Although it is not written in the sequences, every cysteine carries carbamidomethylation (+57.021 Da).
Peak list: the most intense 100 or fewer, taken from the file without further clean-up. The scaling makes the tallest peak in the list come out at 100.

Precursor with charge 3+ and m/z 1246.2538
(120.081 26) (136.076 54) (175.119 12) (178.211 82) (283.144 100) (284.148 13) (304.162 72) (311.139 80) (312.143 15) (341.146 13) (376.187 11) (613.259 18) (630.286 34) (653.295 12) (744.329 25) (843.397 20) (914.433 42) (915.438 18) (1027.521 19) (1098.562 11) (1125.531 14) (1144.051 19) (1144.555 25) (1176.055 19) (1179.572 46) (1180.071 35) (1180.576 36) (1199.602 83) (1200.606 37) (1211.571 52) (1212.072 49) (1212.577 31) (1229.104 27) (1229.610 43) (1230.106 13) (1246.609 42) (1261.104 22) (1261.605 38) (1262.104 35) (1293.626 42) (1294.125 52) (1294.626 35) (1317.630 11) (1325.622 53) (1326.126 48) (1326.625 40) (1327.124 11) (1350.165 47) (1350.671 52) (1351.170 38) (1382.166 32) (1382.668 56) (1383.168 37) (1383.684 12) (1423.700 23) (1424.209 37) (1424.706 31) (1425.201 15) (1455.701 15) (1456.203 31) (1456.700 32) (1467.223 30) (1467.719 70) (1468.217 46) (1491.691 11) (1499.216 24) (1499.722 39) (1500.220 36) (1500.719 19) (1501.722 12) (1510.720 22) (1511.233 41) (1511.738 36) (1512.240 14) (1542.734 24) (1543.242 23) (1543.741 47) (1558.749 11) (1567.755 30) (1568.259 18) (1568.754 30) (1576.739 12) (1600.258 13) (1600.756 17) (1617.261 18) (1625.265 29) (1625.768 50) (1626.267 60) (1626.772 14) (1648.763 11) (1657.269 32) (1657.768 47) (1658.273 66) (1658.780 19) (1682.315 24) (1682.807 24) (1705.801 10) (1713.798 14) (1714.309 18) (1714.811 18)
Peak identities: y1 175.119; y2 304.162; y5 630.286; y6 744.329; y7 843.397; y8 914.433; y9 1027.521; y10 1098.562; y11 1199.602; y20 2+ 1125.531; y21 2+ 1176.055; y22 2+ 1211.571; y23 2+ 1261.104; y24 2+ 1325.622; y25 2+ 1382.166; y26 2+ 1455.701; y27 2+ 1499.216; y28 2+ 1542.734; y30 2+ 1657.269; y31 2+ 1713.798; b2 311.139; b5 653.295; y5-NH3 613.259; y21-CH4SO 2+ 1144.051; y22-CH4SO 2+ 1179.572; y23-CH4SO 2+ 1229.104; y24-CH4SO 2+ 1293.626; y25-CH4SO 2+ 1350.165; y26-CH4SO 2+ 1423.700; y27-CH4SO 2+ 1467.223; y28-CH4SO 2+ 1510.720; y30-CH4SO 2+ 1625.265; a2 283.144; int(FID) 376.187; F immonium 120.081; Y immonium 136.076; a2 M+1 284.148; b2 M+1 312.143; y8 M+1 915.438; y21-CH4SO 2+ M+1 1144.555; y22-CH4SO 2+ M+1 1180.071; y22-CH4SO 2+ M+2 1180.576; y11 M+1 1200.606; y22 2+ M+1 1212.072; y22 2+ M+2 1212.577; y23-CH4SO 2+ M+1 1229.610; y23-CH4SO 2+ M+2 1230.106; y23 2+ M+1 1261.605; y23 2+ M+2 1262.104; y24-CH4SO 2+ M+1 1294.125; y24-CH4SO 2+ M+2 1294.626; y24 2+ M+1 1326.126; y24 2+ M+2 1326.625; y24 2+ M+3 1327.124; y25-CH4SO 2+ M+1 1350.671; y25-CH4SO 2+ M+2 1351.170; y25 2+ M+1 1382.668; y25 2+ M+2 1383.168; y25 2+ M+3 1383.684; y26-CH4SO 2+ M+1 1424.209; y26-CH4SO 2+ M+2 1424.706; y26-CH4SO 2+ M+3 1425.201; y26 2+ M+1 1456.203; y26 2+ M+2 1456.700; y27-CH4SO 2+ M+1 1467.719; y27-CH4SO 2+ M+2 1468.217; y27 2+ M+1 1499.722; y27 2+ M+2 1500.220; y27 2+ M+3 1500.719; y28-CH4SO 2+ M+1 1511.233; y28-CH4SO 2+ M+2 1511.738; y28-CH4SO 2+ M+3 1512.240; y28 2+ M+1 1543.242; y28 2+ M+2 1543.741; y30-CH4SO 2+ M+1 1625.768; y30-CH4SO 2+ M+2 1626.267; y30-CH4SO 2+ M+3 1626.772; y30 2+ M+1 1657.768; y30 2+ M+2 1658.273; y30 2+ M+3 1658.780; y31 2+ M+1 1714.309; y31 2+ M+2 1714.811
Putative peptide: YFIDNSSFIEVATTRPETM[Oxidation]FGDTAIAVNPNDER
Chance of being right: 99%
PTMs: oxidation on M19 | Backbone bonds with an ion: 20 of 32 | Order not shown by the fragments: Y1-F2, D4-N5, T14-D22, P29-D31

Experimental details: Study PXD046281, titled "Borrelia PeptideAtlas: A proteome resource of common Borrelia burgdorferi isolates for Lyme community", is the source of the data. Sampled organism(s): Borreliella burgdorferi. Sample conditions: run type: fraction series; strain: B31-5A4; extract: total proteome, high pH reversed-phase fractionation; fraction: fraction 4.